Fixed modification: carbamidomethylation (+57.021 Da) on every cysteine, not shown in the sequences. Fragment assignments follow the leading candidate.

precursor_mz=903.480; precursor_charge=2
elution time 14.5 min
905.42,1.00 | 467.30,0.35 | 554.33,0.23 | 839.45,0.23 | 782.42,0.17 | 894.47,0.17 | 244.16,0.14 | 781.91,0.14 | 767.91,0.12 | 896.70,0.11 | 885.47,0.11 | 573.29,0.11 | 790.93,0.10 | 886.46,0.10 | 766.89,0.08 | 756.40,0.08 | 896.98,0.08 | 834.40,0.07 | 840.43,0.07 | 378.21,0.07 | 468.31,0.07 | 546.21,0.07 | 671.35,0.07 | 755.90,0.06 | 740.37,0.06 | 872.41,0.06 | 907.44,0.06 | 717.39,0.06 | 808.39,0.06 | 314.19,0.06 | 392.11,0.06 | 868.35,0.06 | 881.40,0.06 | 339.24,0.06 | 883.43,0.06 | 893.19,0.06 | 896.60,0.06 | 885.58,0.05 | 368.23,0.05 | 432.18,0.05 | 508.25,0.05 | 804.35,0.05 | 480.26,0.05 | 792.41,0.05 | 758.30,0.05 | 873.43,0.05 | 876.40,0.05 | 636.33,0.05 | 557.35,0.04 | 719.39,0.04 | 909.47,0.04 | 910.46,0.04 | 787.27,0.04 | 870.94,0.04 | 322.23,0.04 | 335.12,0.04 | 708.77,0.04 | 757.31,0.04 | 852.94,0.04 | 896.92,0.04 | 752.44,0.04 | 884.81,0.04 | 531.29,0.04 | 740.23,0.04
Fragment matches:
244.16: y2+ +PK
573.29: y5+ +AEE
790.93: y15++
839.45: y16++ +P
368.23: b4+
467.30: b5+ +V
554.33: b6+ +S
909.47: b9+ +PEE
717.39: b14++
781.91: b15++ +E
894.47: precursor-H2O++
Proposed peptide: KPAAVSPEEPVKAEEPK
Estimated confidence: 99%
Matched intensity: 28%
Bond coverage: 9 of 16
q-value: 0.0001
Observed mass: 1804.945 Da
Order not fixed by the main ion series: P7-E9, P10-K12, A13-E14, P16-K17

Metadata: The material is from Flavobacterium sp. F52. Proteolysis was carried out with trypsin. MS instrument: Orbitrap Fusion.